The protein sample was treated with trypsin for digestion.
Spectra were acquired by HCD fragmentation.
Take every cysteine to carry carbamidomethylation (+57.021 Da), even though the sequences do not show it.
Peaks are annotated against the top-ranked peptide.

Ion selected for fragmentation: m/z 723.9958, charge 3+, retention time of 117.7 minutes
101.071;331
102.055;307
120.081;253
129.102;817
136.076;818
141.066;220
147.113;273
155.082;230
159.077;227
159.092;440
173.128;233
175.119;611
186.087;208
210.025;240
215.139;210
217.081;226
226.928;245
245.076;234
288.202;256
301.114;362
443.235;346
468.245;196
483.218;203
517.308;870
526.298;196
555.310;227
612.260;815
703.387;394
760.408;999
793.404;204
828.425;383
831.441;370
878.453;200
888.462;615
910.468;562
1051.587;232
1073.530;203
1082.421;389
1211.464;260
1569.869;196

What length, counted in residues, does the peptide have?
21 residues.

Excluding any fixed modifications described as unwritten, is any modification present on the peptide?
Modifications to report: none.

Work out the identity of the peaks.
y1 +R (175.119), y2 +L (288.202), y5 +SAA (517.308), y6 +W (703.387), y7 +G (760.408), y8 +A (831.441), y9 +G (888.462), b5 (483.218), b6 +E (612.260), b10 (1082.421), b11 +E (1211.464), int(SA-H2O) (141.066), int(SA) (159.077), int(GAG) (186.087), int(ED-CO) (217.081), int(ED) (245.076), immonium Q (101.071), immonium E (102.055), immonium W (159.092)

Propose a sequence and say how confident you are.
APDAQEPEEDEAGAGWSAALR
Reliability: 0.99